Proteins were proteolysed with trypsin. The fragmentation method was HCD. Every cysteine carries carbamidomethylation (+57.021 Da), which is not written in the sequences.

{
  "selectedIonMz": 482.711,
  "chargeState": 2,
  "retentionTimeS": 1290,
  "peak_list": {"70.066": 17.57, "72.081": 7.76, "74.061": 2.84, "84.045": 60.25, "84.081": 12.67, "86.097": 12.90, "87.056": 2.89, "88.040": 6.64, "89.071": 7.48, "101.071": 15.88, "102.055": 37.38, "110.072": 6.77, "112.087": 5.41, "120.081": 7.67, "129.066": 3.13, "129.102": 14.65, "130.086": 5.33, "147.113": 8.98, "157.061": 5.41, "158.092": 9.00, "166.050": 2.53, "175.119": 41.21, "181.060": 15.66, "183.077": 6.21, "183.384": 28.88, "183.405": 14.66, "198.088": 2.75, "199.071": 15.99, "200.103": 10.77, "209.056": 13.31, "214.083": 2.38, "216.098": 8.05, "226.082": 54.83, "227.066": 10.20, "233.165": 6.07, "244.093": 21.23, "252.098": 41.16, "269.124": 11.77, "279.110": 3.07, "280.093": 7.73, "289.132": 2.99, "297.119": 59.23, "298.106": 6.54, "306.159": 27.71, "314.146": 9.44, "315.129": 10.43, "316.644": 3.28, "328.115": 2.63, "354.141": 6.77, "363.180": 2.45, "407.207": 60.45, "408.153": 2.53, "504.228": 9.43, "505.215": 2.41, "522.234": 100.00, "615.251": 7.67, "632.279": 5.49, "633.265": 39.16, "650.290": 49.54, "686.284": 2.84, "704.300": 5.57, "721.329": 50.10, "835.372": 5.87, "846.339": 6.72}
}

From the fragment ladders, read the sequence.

Given a precursor m/z of 482.711 and a charge of 2+, the neutral mass equals 963.407 Da.

Stepping through the y ions from the C-terminus, beginning from water plus a proton (19.018):
y1 175.119: +156.101 = R
y2 306.159: +131.040 = M
y3 407.207: +101.048 = T
y4 522.234: +115.027 = D
y5 650.290: +128.056 = Q
y6 721.329: +71.039 = A
y7 835.372: +114.043 = N
MH+ exceeds the last y ion by 129.04, corresponding to E

b ladder from the N-terminus, baseline proton = 1.007:
b2 244.093: +243.086 = a gap that may be D + Q, or E + N, or G + W (this step gives no order)
b3 315.129: +71.036 = A

Sequence matched: ENAQDTMR (theoretical mass 963.408 Da).

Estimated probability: 99%
Fragment assignments:
* 175.12 = y1
* 306.16 = y2
* 407.21 = y3
* 522.23 = y4
* 650.29 = y5
* 721.33 = y6
* 835.37 = y7
* 244.09 = b2
* 315.13 = b3
* 158.09 = y1-17
* 289.13 = y2-17
* 504.23 = y4-18
* 632.28 = y5-18
* 633.27 = y5-17
* 316.64 = y5-18^2
* 704.30 = y6-17
* 226.08 = b2-18
* 227.07 = b2-17
* 297.12 = b3-18
* 298.11 = b3-17
* 102.06 = a1
* 216.10 = a2
* 200.10 = internal AQ
* 314.15 = internal NAQ
* 74.06 = Imm-T
* 84.05 = Imm-E-18
* 87.06 = Imm-N
* 88.04 = Imm-D
* 101.07 = Imm-Q
* 112.09 = Imm-R-17